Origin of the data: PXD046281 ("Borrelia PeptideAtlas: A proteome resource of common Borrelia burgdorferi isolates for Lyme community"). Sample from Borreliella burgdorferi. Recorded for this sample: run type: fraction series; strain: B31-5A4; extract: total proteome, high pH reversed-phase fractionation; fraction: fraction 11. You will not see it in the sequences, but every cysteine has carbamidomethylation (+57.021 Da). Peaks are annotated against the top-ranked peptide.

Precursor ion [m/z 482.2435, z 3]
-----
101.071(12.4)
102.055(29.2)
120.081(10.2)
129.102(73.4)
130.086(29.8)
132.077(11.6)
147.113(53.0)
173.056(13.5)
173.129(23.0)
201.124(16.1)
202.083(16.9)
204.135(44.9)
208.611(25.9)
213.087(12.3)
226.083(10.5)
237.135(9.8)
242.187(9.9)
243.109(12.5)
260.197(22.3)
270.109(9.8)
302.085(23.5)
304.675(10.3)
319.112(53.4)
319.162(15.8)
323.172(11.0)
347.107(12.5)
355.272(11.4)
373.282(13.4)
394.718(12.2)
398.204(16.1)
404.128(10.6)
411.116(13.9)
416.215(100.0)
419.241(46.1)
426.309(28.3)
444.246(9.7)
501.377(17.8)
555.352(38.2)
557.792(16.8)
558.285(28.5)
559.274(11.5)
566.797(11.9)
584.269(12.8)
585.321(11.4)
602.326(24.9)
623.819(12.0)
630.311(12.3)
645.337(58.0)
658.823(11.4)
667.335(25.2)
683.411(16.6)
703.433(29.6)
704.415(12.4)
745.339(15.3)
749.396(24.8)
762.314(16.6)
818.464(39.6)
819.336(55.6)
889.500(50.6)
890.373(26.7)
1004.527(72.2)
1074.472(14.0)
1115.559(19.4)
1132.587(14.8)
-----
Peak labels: nothing assigned
Candidates: unassigned